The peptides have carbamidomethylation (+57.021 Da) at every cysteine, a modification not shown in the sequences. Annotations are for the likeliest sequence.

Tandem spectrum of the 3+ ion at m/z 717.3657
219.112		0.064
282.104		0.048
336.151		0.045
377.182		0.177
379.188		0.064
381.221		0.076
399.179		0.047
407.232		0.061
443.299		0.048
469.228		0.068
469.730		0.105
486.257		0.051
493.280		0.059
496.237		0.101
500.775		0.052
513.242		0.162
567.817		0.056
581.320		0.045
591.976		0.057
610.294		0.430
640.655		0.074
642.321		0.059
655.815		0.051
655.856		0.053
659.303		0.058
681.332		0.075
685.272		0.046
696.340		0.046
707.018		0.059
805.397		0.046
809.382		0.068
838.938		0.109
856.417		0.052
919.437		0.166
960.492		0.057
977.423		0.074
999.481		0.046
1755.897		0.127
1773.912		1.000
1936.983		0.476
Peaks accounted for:
| m/z | ion |
|---|---|
| 513.242 | y4 |
| 610.294 | y5 +P |
| 681.332 | y6 +A |
| 469.228 | y9^2 +QGA |
| 838.938 | y16^2 |
| 1773.912 | y17 +P |
| 591.976 | y17^3 |
| 1936.983 | y18 +Y |
| 377.182 | b3 +NVY |
| 919.437 | y9-H2O |
| 1755.897 | y17-H2O |
| 642.321 | b6-H2O |
Likeliest peptide: NVYPSVETPLLQGAAPHDNK
Confidence in the match: 90%
PTMs: none; Elemental formula: C95H148N26O31; Precursor mass error: -2.4 ppm; Backbone bonds with an ion: 7 of 19; Source protein: Protein SNA4 (SNA4, Q07549); Position in protein: 109-128; Residues whose order the peaks leave open: N1-V2, S5-L11, Q12-A14, H17-K20

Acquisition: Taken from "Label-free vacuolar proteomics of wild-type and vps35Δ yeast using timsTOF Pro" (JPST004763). Source organism: Saccharomyces cerevisiae. Conditions of this sample: strain: BY4741; material: isolated vacuoles; genotype: wild type; time: stationary phase. Peptides were generated by digestion with trypsin. Acquired on timsTOF Pro.